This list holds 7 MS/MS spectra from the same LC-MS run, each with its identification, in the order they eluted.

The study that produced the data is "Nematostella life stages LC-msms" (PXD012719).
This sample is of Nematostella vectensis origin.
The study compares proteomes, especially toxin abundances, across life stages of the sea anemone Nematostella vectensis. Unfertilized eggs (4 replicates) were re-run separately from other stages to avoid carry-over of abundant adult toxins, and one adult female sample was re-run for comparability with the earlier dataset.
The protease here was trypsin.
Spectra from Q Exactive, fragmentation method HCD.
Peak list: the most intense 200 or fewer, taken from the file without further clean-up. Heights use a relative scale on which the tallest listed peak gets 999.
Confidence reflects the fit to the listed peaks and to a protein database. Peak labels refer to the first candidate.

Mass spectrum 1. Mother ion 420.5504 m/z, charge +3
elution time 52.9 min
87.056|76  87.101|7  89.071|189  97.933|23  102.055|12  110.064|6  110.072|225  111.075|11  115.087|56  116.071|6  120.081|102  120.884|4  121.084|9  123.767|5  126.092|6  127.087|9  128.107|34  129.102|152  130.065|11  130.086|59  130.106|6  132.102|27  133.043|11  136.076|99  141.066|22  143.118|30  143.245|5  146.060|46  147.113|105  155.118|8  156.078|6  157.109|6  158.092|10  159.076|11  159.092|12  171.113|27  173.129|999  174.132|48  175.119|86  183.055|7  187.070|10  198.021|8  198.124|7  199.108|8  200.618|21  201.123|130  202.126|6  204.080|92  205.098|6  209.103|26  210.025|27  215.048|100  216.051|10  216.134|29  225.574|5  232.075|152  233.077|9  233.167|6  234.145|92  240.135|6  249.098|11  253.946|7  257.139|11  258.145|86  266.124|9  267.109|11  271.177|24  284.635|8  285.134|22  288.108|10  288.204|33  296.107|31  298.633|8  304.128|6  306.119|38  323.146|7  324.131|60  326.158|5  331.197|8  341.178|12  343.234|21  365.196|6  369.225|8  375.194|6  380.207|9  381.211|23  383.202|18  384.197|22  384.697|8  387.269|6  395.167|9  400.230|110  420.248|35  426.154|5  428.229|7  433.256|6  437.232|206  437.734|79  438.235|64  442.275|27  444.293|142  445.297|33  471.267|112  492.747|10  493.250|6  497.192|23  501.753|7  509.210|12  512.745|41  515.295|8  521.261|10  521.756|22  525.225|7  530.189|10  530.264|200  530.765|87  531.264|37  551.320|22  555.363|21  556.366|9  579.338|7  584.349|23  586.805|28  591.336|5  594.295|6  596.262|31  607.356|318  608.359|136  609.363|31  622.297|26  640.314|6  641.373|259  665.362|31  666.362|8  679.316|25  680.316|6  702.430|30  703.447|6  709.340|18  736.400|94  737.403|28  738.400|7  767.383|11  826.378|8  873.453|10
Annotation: immonium N at 87.056; immonium E at 102.055; immonium H at 110.072; immonium H iso1 at 111.075; immonium F at 120.081; immonium F iso1 at 121.084; y1-H2O at 129.102; y1-NH3 at 130.086; y1-H2O iso1 at 130.106; LG-CO internal at 143.118; y1 at 147.113; GE-CO internal at 159.076; LG internal at 171.113; a2 at 173.129; a2 iso1 at 174.132; GE internal at 187.070; b2 at 201.123; b2 iso1 at 202.126; GF internal at 205.098; HA internal at 209.103; y2-H2O at 216.134; y2 at 234.145; b3-H2O at 240.135; EH-H2O internal at 249.098; b3 at 258.145; EH internal at 267.109; GEH-H2O internal at 306.119; HAN internal at 323.146; GEH internal at 324.131; y3 at 381.211; GEHA internal at 395.167; y8-H2O 2+ at 428.229; y8 2+ at 437.232; y8 2+ iso1 at 437.734; y8 2+ iso2 at 438.235; y9-H2O 2+ at 492.747; y9-H2O 2+ iso1 at 493.250; y9 2+ at 501.753; y10-H2O 2+ at 521.261; y10-NH3 2+ at 521.756; y10 2+ at 530.264; y10 2+ iso1 at 530.765; y10 2+ iso2 at 531.264; y5 at 551.320; y11 2+ at 586.805; y6 at 665.362; y6 iso1 at 666.362; y7 at 736.400; y7 iso1 at 737.403; y7 iso2 at 738.400; y8 at 873.453
Peptide candidates:
1. SLGEHANIGFSK 99%
Formula: C55H86N16O18; Species: Nematostella vectensis
Another precursor seems to contribute: AC[Carbamidomethyl]YGVLR/2 at m/z 419.72, with y1 at 175.119; b2 at 232.075; y2 at 288.204; y3 at 387.269; y4 at 444.293; y5 at 607.356; y6 at 767.383

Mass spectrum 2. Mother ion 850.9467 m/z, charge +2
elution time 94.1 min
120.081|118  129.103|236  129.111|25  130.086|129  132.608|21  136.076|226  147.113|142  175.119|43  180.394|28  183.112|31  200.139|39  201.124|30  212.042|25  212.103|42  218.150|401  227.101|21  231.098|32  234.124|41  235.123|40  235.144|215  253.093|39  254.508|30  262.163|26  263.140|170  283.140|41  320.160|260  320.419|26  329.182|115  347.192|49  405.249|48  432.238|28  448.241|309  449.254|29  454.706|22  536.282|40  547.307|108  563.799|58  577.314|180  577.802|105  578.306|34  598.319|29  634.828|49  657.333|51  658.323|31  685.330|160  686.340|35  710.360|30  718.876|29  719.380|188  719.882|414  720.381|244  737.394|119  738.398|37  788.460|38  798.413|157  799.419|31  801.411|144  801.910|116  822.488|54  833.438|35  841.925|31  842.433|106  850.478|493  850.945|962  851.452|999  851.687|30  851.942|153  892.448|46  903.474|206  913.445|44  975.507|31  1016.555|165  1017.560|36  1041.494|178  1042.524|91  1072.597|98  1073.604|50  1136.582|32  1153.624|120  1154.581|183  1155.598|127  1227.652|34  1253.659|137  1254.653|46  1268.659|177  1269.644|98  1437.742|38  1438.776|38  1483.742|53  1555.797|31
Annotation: y1-H2O at 129.103; y1-NH3 at 130.086; immonium Y at 136.076; y1 at 147.113; y2-H2O at 200.139; y2-NH3 at 201.124; y2 at 218.150; TE internal at 231.098; a2 at 235.144; DH internal at 253.093; b2 at 263.140; b3 at 320.160; y3-H2O at 329.182; y3 at 347.192; y4 at 448.241; y5 at 547.307; y10 2+ at 577.314; b10 2+ at 577.802; b10 2+ iso1 at 578.306; y11 2+ at 634.828; a6 at 657.333; b6 at 685.330; y13 2+ at 719.882; y13 2+ iso1 at 720.381; y7 at 788.460; b7 at 798.413; b7 iso1 at 799.419; y14 2+ at 801.411; y14 2+ iso1 at 801.910; p-NH3 2+ at 842.433; p 2+ at 850.945; p 2+ iso1 at 851.452; y8 at 903.474; b8 at 913.445; y9 at 1016.555; y9 iso1 at 1017.560; b9 at 1041.494; b10-H2O at 1136.582; y10 at 1153.624; b10 at 1154.581; b11 at 1253.659; b11 iso1 at 1254.653; y11 at 1268.659; b13 at 1483.742
Peptide candidates:
1. VYGIDHIDQLVTEAK 99%
Formula: C76H121N19O25; Species: Nematostella vectensis

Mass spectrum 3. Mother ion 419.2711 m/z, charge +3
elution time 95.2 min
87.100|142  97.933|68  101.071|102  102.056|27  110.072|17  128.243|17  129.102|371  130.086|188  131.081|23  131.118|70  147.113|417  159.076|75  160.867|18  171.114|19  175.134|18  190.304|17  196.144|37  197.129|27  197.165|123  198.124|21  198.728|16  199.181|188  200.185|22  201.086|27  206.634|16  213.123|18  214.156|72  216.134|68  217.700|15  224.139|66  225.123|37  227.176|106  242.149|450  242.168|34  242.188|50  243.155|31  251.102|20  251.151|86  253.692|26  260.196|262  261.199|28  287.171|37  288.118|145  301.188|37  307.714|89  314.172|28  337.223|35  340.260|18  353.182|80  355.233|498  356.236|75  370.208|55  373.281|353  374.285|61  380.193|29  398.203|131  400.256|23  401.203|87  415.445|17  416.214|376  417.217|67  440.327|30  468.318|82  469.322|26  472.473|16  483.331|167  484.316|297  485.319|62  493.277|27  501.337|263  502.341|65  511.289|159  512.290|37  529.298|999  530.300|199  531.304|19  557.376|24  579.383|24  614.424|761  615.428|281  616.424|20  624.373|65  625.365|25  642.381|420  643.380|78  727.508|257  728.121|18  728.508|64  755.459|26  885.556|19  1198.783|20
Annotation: immonium Q at 101.071; immonium E at 102.056; y1-H2O at 129.102; y1-NH3 at 130.086; SA-CO internal at 131.081; y1 at 147.113; SA internal at 159.076; b2-H2O at 198.124; IL-CO internal at 199.181; IL-CO internal iso1 at 200.185; AE internal at 201.086; LQ-CO internal at 214.156; b2 at 216.134; IL internal at 227.176; LQ internal at 242.149; y2-H2O at 242.188; LQ internal iso1 at 243.155; y2 at 260.196; y2 iso1 at 261.199; b3 at 287.171; SAE internal at 288.118; y5 2+ at 307.714; AEI internal at 314.172; ILL internal at 340.260; LLQ internal at 355.233; LLQ internal iso1 at 356.236; y3 at 373.281; y3 iso1 at 374.285; b4-H2O at 398.203; SAEI internal at 401.203; b4 at 416.214; b4 iso1 at 417.217; ILLQ internal at 468.318; ILLQ internal iso1 at 469.322; y4-H2O at 483.331; y4-NH3 at 484.316; y4-NH3 iso1 at 485.319; y4 at 501.337; y4 iso1 at 502.341; b5-H2O at 511.289; b5-H2O iso1 at 512.290; b5 at 529.298; b5 iso1 at 530.300; b5 iso2 at 531.304; y5 at 614.424; y5 iso1 at 615.428; b6-H2O at 624.373; b6 at 642.381; b6 iso1 at 643.380; y6 at 727.508; y6 iso1 at 728.508; b7 at 755.459
Peptide candidates:
1. KSAEILLQLLK 99%
Formula: C58H106N14O16; Species: Nematostella vectensis

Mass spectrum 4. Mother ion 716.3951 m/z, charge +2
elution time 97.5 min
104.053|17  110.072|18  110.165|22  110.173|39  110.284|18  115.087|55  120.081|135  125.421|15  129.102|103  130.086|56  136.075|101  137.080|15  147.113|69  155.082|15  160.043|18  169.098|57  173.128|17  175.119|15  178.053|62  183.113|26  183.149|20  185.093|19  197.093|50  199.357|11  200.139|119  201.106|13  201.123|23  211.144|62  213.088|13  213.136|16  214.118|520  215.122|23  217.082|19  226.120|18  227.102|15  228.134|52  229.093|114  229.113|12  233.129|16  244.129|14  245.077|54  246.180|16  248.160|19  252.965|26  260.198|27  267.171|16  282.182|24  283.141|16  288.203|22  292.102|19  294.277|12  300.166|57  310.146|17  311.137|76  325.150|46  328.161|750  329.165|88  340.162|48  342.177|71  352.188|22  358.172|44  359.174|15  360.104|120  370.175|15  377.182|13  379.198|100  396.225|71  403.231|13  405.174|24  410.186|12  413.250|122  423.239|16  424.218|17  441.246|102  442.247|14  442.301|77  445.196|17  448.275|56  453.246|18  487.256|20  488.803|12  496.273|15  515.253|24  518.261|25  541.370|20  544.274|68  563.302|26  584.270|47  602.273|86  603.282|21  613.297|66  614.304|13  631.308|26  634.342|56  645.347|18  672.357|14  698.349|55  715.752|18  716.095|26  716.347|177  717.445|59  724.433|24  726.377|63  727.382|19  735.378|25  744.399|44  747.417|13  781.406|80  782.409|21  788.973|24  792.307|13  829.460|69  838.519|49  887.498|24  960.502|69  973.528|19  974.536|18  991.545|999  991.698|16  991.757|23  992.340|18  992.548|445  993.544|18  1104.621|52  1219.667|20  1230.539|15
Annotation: immonium F at 120.081; y1-H2O at 129.102; y1-NH3 at 130.086; y1 at 147.113; SI-CO internal at 173.128; SI-H2O internal at 183.113; IP-CO internal at 183.149; b2-NH3 at 197.093; NI-CO internal at 200.139; SI internal at 201.123; IP internal at 211.144; b2 at 214.118; b2 iso1 at 215.122; NI internal at 228.134; NN internal at 229.093; y2 at 248.160; a3 at 300.166; b3-H2O at 310.146; b3-NH3 at 311.137; b3 at 328.161; b3 iso1 at 329.165; NNI internal at 342.177; a4 at 413.250; b4-H2O at 423.239; b4-NH3 at 424.218; b4 at 441.246; b4 iso1 at 442.247; y4 at 448.275; y9 2+ at 496.273; PIFAD internal at 544.274; y5 at 563.302; PIFADS internal at 631.308; y6 at 634.342; y7 at 781.406; y7 iso1 at 782.409; y9-H2O at 973.528; y9-H2O iso1 at 974.536; y9 at 991.545; y10 at 1104.621
Peptide candidates:
1. VNNIPIFADSITK 99%
Formula: C65H106N16O20; Species: Nematostella vectensis

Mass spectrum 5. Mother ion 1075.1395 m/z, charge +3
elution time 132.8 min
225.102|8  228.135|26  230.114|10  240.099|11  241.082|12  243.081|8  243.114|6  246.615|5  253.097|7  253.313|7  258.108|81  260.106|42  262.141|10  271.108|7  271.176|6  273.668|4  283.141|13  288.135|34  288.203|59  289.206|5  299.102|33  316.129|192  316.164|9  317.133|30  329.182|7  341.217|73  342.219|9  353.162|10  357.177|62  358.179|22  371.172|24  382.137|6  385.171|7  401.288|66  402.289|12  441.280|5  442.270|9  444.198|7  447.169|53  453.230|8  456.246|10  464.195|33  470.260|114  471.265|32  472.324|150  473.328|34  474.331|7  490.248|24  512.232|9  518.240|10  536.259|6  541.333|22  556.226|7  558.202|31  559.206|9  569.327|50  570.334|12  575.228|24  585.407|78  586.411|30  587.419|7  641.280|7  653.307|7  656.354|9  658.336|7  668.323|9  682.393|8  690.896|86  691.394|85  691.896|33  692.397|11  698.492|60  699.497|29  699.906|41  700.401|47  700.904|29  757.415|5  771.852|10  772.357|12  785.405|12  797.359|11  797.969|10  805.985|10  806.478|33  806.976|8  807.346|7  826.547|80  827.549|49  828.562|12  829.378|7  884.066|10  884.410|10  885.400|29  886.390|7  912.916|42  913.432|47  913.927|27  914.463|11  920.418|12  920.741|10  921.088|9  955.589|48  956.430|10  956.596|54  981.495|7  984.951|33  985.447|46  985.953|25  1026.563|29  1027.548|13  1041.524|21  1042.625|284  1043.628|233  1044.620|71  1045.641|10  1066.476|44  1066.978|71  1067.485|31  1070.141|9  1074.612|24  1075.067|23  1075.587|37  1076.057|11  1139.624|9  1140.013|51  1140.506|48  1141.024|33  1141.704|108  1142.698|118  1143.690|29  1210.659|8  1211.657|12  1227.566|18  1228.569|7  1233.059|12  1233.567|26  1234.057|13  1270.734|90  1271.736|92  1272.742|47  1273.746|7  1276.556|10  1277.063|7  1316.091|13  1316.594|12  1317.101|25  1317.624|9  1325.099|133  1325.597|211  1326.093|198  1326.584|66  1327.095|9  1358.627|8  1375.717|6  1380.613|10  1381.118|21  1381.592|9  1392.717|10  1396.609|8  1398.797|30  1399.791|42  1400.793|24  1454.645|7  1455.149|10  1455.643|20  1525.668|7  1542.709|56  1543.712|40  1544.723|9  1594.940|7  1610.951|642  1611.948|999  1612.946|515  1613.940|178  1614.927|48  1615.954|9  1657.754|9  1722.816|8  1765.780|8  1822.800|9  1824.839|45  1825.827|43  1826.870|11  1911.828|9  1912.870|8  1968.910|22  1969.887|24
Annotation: y2 at 262.141; a2 at 288.135; b2 at 316.129; b2 iso1 at 317.133; b3 at 447.169; y4 at 512.232; b4-NH3 at 558.202; b4-NH3 iso1 at 559.206; b4 at 575.228; y5 at 641.280; y12 2+ at 771.852; y12 2+ iso1 at 772.357; y7 at 885.400; y15 2+ at 912.916; y16 2+ at 956.430; y17 2+ at 984.951; y17 2+ iso1 at 985.447; y17 2+ iso2 at 985.953; y18 2+ at 1066.476; y18 2+ iso1 at 1066.978; y18 2+ iso2 at 1067.485; y19 2+ at 1140.013; y19 2+ iso1 at 1140.506; y9 at 1227.566; y9 iso1 at 1228.569; y20 2+ at 1233.059; y20 2+ iso1 at 1233.567; y21 2+ at 1276.556; y21 2+ iso1 at 1277.063; y22-H2O 2+ at 1316.091; y22-H2O 2+ iso1 at 1316.594; y22-H2O 2+ iso2 at 1317.101; y22 2+ at 1325.099; y22 2+ iso1 at 1325.597; y22 2+ iso2 at 1326.093; y22 2+ iso3 at 1326.584; y10 at 1358.627; y23-NH3 2+ at 1380.613; y23-NH3 2+ iso1 at 1381.118; y24 2+ at 1454.645; y24 2+ iso1 at 1455.149; y24 2+ iso2 at 1455.643; y12-NH3 at 1525.668; y12 at 1542.709; y12 iso1 at 1543.712; y12 iso2 at 1544.723; y15 at 1824.839; y15 iso1 at 1825.827; y17 at 1968.910
Peptide candidates:
1. WEMQPSWFYGSPANPSMWRPFESYDK 90%
Formula: C151H199N35O41S2

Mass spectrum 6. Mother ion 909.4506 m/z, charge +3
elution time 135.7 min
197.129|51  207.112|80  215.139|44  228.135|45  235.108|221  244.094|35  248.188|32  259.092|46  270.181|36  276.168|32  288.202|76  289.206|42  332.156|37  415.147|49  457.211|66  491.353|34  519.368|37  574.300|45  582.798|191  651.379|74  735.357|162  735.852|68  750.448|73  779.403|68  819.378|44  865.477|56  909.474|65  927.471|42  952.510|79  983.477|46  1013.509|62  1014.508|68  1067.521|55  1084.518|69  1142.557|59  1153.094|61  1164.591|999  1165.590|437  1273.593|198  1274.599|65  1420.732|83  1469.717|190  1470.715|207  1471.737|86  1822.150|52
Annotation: VQ internal at 228.135; EE internal at 259.092; b3 at 270.181; y2 at 276.168; PDSD internal at 415.147; y10 2+ at 582.798; y5 at 651.379; y6 at 750.448; b7 at 819.378; y7 at 865.477; y8 at 952.510; y9 at 1067.521; y10 at 1164.591; y10 iso1 at 1165.590
Peptide candidates:
1. GIVQEEYTSLEEALPDSDVLYVTR 90%
Formula: C120H188N28O44; Species: Nematostella vectensis

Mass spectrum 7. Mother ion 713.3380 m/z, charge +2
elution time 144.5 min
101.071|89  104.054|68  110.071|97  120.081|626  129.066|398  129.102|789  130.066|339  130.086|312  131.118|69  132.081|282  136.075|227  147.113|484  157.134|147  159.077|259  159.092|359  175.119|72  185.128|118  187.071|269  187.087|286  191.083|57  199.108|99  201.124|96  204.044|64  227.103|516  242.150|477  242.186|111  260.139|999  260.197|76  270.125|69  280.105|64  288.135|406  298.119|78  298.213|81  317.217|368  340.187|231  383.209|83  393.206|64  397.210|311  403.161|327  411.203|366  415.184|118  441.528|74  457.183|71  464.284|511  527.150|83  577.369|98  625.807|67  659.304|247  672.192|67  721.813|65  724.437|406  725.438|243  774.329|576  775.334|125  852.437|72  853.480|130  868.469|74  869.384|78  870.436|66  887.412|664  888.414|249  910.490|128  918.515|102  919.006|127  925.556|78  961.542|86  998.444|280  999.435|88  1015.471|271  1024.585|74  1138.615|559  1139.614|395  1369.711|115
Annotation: immonium Q at 101.071; immonium F at 120.081; y1-H2O at 129.102; y1-NH3 at 130.086; immonium Y at 136.075; y1 at 147.113; immonium W at 159.092; a2 at 270.125; b2-H2O at 280.105; b2 at 298.119; a3 at 383.209; y3 at 397.210; b3 at 411.203; y5 at 659.304; y6 at 774.329; y6 iso1 at 775.334; y7 at 887.412; y7 iso1 at 888.414; y8-NH3 at 998.444; y8 at 1015.471
Peptide candidates:
1. [Gln->pyro-Glu]-QWLQLDFDSYK 99%
Formula: C68H92N14O20; Species: Nematostella vectensis